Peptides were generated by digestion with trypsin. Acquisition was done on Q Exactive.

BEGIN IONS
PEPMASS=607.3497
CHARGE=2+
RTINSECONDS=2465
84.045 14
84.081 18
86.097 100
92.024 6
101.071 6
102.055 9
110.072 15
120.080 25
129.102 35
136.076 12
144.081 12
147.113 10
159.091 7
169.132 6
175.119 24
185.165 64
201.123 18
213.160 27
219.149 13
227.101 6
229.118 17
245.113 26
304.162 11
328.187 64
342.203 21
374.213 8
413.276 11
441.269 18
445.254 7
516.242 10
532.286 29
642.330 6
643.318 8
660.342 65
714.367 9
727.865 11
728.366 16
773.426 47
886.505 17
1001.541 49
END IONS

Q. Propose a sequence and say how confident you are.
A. VLDLIQSAAQR (confidence 99%)

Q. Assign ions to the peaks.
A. imm. L/I = 86.097, y6+ = 660.342, b3+ = 328.187, a2+ = 185.165, y9+ = 1001.541, y7+ = 773.426, y5+ = 532.286, b2+ = 213.160, y1+ = 175.119, int(LDL) = 342.203, int(LD-CO) = 201.123, b4+ = 441.269, int(LD) = 229.118, y8+ = 886.505, imm. Q-NH3 = 84.045, a4+ = 413.276, y6-NH3+ = 643.318, y3+ = 374.213, y4+ = 445.254, y6-H2O+ = 642.330, imm. Q = 101.071